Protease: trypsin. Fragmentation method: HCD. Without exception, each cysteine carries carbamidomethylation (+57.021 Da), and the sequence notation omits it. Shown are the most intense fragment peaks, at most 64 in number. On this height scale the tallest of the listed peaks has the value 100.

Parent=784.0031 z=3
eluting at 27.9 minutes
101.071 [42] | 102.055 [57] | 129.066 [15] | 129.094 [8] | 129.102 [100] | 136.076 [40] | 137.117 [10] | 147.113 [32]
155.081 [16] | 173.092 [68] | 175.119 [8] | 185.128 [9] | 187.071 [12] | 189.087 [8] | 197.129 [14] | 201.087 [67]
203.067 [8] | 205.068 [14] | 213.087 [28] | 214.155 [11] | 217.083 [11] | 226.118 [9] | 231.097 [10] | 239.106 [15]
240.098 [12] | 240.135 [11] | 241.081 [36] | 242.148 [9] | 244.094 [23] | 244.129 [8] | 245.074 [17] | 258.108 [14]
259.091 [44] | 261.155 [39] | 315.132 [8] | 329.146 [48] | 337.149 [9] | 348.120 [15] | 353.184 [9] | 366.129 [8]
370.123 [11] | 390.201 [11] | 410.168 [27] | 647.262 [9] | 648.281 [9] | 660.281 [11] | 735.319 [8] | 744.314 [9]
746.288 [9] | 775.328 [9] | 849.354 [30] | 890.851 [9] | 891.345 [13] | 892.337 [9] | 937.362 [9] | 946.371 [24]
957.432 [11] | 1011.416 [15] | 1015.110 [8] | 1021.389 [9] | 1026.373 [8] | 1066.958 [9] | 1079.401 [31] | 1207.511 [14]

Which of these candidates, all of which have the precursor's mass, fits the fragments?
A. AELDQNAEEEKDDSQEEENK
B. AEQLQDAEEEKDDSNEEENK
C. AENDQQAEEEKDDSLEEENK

B
Matching b and y ions: 6 for A, 11 for B and 6 for C.

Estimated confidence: secure, 99%
Ions assigned:
- 101.07: imm(Q)
- 102.06: imm(E)
- 129.10: y1-H2O
- 147.11: y1
- 173.09: a2
- 201.09: b2
- 244.13: y2-NH3
- 261.16: y2
- 315.13: int(QDA)
- 329.15: b3
- 390.20: y3
- 648.28: y5
- 744.31: y6-H2O
- 849.35: y7
- 890.85: y15²⁺
- 891.35: y15²⁺ 13C
- 946.37: y8-H2O
- 1011.42: y17²⁺
- 1066.96: y18-NH3²⁺
- 1079.40: y9
- 1207.51: y10